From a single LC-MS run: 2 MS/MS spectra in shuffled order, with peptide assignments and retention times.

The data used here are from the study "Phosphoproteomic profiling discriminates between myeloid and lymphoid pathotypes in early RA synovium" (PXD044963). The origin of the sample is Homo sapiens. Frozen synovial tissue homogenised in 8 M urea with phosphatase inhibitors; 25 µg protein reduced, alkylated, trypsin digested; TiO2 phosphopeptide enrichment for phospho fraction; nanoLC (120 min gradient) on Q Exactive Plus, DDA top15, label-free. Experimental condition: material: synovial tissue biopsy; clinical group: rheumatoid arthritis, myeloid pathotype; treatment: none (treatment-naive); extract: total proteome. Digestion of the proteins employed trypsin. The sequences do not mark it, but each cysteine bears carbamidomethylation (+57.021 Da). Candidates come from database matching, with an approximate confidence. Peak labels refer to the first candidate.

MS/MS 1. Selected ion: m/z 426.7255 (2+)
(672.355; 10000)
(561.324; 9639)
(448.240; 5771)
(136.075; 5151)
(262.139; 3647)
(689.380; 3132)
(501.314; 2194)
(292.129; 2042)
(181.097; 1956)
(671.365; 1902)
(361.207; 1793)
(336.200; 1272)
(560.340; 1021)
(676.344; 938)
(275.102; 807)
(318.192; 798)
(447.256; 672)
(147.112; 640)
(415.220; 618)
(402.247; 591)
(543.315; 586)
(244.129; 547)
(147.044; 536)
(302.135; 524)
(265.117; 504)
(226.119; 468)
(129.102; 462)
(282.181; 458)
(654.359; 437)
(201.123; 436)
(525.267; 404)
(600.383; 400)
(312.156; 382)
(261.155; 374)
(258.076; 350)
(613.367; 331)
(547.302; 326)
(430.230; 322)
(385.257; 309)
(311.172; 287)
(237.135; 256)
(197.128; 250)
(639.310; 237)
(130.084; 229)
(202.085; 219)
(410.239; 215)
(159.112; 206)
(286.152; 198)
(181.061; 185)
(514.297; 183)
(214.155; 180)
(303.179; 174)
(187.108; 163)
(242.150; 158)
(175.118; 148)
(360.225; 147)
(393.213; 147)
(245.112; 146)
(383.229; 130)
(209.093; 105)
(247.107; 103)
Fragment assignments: {"y(1)": 147.11, "y(2)": 262.14, "y(3)": 361.21, "y(4)": 448.24, "y(5)": 561.32, "y(6)": 689.38, "b(2)": 292.13, "y(1)-H2O": 129.10, "y(1)-NH3": 130.08, "y(2)-H2O": 244.13, "y(2)-NH3": 245.11, "y(4)-H2O": 430.23, "y(5)-H2O": 543.32, "y(6)-H2O": 671.37, "y(6)-NH3": 672.36, "b(2)-NH3": 275.10, "internal SV-CO": 159.11, "internal SV": 187.11, "internal IS": 201.12, "internal QI-CO": 214.16, "internal QI": 242.15, "internal SVN[Deamidated]": 302.14, "internal ISVN[Deamidated]": 415.22, "immonium Y": 136.08}
Best candidate: YQISVN[Deamidated]K (0.99)
Elution time: 49.1 minutes

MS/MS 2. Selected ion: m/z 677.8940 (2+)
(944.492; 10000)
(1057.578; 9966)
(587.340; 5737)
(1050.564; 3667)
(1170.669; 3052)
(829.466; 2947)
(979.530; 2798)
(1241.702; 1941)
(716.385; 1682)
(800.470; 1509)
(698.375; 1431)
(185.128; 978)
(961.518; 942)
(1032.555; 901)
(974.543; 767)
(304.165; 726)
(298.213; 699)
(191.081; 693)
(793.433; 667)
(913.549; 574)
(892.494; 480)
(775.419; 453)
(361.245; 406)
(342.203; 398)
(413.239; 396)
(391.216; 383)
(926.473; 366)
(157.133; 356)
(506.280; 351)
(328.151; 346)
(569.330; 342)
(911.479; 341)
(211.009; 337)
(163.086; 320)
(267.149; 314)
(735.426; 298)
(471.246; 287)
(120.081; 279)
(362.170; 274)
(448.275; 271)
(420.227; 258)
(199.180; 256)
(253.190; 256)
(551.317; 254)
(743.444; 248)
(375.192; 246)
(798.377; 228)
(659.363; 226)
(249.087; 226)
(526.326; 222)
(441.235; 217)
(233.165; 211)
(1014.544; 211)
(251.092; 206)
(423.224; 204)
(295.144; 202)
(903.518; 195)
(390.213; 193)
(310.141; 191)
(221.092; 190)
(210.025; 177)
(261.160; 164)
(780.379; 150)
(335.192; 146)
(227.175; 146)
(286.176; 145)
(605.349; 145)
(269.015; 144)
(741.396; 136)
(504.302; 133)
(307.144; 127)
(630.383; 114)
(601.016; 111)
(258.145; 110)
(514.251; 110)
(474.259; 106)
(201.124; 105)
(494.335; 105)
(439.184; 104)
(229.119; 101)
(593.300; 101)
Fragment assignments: {"y(3)": 361.25, "y(5)": 587.34, "y(6)": 716.39, "y(7)": 829.47, "y(8)": 944.49, "y(9)": 1057.58, "y(10)": 1170.67, "y(11)": 1241.70, "b(2)": 185.13, "b(3)": 298.21, "b(5)": 526.33, "y(5)-H2O": 569.33, "y(6)-H2O": 698.38, "a(2)": 157.13, "internal IL-CO": 199.18, "internal LD-CO": 201.12, "internal IL": 227.18, "internal LD": 229.12, "internal PQ[Deamidated]T-H2O": 310.14, "internal PQ[Deamidated]T": 328.15, "internal ILD": 342.20, "internal AILD": 413.24, "internal PQ[Deamidated]TL": 441.24, "internal LDIE": 471.25}
Best candidate: IAILDIEPQ[Deamidated]TLK (0.98)
Elution time: 102.1 minutes